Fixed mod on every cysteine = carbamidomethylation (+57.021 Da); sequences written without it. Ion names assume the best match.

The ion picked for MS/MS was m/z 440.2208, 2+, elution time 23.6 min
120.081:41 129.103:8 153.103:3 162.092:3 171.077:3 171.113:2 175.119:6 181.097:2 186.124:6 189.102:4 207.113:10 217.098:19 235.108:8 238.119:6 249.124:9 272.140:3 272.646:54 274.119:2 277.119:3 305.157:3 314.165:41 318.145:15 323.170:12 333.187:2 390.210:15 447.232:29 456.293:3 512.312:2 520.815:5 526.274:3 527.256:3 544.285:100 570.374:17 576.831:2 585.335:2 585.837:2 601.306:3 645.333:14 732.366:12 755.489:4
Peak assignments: 175.12 (y1), 333.19 (y3), 390.21 (y4), 447.23 (y5), 544.29 (y6), 272.65 (y6^2), 645.33 (y7), 323.17 (y7^2), 732.37 (y8), 235.11 (b2), 526.27 (y6-18), 527.26 (y6-17), 314.17 (y7-18^2), 217.10 (b2-18), 318.15 (b3-18), 207.11 (a2), 120.08 (immonium F)
Proposed peptides:
- FSTPGGASR (0.99)
Formula: C37H58N12O13 | Calculated mass: 878.4246 Da | Error: +2.7 ppm | Matched intensity: 80% | Backbone bonds with an ion: 7 of 8 | Protein match: Exocyst complex component 8 (EXOC8, Q8IYI6) | Residues: 140-148 | Organism: Homo sapiens

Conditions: Sampled organism(s): Homo sapiens. Fragmentation was carried out by HCD.